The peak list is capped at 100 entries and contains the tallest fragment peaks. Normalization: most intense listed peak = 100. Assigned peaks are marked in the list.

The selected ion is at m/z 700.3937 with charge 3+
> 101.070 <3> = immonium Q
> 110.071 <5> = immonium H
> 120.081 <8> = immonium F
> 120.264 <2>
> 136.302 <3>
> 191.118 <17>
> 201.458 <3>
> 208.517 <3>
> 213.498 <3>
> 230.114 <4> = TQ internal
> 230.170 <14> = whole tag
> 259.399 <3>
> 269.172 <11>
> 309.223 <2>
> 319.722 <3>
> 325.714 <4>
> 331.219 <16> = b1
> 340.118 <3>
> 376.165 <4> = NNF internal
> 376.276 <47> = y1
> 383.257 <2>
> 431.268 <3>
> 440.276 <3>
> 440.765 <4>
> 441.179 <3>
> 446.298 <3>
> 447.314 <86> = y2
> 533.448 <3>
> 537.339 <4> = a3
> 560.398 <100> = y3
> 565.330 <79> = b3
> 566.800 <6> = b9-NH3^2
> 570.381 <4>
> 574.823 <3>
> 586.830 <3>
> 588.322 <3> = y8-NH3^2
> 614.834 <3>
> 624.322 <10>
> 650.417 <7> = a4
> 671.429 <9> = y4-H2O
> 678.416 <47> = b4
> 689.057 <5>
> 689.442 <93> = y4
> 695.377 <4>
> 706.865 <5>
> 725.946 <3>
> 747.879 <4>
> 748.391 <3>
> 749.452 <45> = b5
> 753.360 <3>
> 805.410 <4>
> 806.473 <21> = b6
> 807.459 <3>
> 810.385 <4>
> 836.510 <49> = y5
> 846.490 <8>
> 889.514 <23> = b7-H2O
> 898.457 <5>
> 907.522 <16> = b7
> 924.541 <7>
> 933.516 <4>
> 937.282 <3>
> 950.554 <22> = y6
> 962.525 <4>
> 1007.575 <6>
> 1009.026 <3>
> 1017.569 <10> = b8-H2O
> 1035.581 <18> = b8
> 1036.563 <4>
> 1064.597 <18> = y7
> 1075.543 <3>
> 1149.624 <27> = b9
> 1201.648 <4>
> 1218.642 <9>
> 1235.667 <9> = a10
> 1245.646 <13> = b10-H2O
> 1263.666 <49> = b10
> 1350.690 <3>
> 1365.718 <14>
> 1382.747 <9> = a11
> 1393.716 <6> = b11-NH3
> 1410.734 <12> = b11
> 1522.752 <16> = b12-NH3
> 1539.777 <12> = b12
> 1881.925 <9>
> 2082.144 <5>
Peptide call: (+229.16)-TPHLAGTQNNFELAK(+229.16) 0.99
Elemental formula: C88[13C]8H153N23[15N]2O27; Error: +0.8 ppm; Bonds covered: 13 of 14; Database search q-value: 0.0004; Taxon: Mus musculus; Order taken from the database: P2-H3

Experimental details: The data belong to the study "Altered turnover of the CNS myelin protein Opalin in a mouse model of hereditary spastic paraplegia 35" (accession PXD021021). The sample analysed here came from Mus musculus. Recorded for this sample: material: brain myelin; mixed conditions: wild type and FA2H knockout at 6, 13 and 17 months. Proteolytic enzyme: trypsin. Analysis was carried out on LTQ Orbitrap Velos. Fragment peaks have been charge-reduced to 1+ wherever their charge could be determined.